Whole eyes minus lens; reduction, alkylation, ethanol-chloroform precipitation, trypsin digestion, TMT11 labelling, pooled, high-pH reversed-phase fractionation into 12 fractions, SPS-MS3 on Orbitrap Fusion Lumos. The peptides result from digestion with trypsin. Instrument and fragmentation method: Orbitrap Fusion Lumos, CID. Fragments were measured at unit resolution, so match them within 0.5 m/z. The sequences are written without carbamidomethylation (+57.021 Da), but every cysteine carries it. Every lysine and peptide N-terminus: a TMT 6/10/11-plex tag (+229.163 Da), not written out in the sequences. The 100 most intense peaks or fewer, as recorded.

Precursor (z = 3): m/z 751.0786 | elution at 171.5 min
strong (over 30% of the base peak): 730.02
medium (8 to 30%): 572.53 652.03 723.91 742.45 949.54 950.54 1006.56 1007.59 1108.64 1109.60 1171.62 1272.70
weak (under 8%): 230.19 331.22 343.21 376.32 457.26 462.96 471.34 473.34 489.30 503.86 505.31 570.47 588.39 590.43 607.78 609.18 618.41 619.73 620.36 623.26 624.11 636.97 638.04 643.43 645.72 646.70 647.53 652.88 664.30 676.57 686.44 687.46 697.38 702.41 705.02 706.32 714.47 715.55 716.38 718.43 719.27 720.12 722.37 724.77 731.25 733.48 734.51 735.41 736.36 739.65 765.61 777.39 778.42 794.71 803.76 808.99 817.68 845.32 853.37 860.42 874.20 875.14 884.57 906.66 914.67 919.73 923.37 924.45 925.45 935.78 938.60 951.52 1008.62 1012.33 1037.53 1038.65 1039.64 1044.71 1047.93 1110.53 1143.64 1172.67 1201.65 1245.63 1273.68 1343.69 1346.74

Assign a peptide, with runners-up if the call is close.
SM[Oxidation]EAIFLAHGPSFIEK
Confidence: 0.99

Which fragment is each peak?
376.32 y1 | 505.31 y2 | 572.53 y8(2+) | 618.41 y3 | 652.03 b10(2+) | 664.30 b4 | 777.39 b5 | 778.42 b5 iso1 | 924.45 b6 | 925.45 b6 iso1 | 949.54 y6 | 950.54 y6 iso1 | 1006.56 y7 | 1007.59 y7 iso1 | 1037.53 b7 | 1108.64 b8 | 1109.60 b8 iso1 | 1143.64 y8 | 1245.63 b9

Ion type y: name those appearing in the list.
y1, y2, y3, y6, y7 and y8.